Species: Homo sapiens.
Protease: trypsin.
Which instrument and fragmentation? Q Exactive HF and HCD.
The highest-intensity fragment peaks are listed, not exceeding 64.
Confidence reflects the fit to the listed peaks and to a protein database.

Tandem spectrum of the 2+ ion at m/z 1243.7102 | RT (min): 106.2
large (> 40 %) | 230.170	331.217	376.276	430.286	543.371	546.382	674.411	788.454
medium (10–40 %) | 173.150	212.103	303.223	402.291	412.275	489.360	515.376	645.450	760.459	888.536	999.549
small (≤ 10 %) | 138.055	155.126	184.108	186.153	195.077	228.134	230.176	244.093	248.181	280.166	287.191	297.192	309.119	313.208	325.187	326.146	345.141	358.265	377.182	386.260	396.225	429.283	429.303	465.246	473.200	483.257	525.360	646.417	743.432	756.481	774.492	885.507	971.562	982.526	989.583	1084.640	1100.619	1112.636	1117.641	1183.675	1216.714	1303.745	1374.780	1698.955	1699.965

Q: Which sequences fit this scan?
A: [TMT6plex]-TVLMNPNIASVQTNEVGLK[TMT6plex] 99%

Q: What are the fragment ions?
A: [(184.108, "int NP-CO"), (212.103, "int NP"), (228.134, "int NI"), (230.170, "intact tag"), (244.093, "int NE"), (303.223, "a1"), (325.187, "int PNI"), (326.146, "int NPN"), (331.217, "b1"), (345.141, "int TNE"), (358.265, "y1-H2O"), (376.276, "y1"), (396.225, "int PNIA"), (402.291, "a2"), (412.275, "b2-H2O"), (430.286, "b2"), (473.200, "int QTNE"), (483.257, "int PNIAS"), (489.360, "y2"), (515.376, "a3"), (525.360, "b3-H2O"), (543.371, "b3"), (546.382, "y3"), (645.450, "y4"), (646.417, "a4"), (674.411, "b4"), (756.481, "y5-H2O"), (760.459, "a5"), (774.492, "y5"), (788.454, "b5"), (885.507, "b6"), (888.536, "y6"), (971.562, "a7"), (982.526, "b7-NH3"), (989.583, "y7"), (999.549, "b7"), (1084.640, "a8"), (1100.619, "y8-NH3"), (1112.636, "b8"), (1117.641, "y8"), (1183.675, "b9"), (1216.714, "y9"), (1303.745, "y10"), (1374.780, "y11"), (1698.955, "y14"), (1699.965, "y14 iso1")]

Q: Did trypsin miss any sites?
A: The peptide contains none.

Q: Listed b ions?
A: b1, b2, b3, b4, b5, b6, b7, b8 and b9.

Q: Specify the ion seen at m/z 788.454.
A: m/z 788.454: b5, the first 5 residues (TVLMN), charge 1+.

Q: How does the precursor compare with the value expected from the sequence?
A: The error is +3.2 ppm relative to the theoretical m/z of 1243.7063.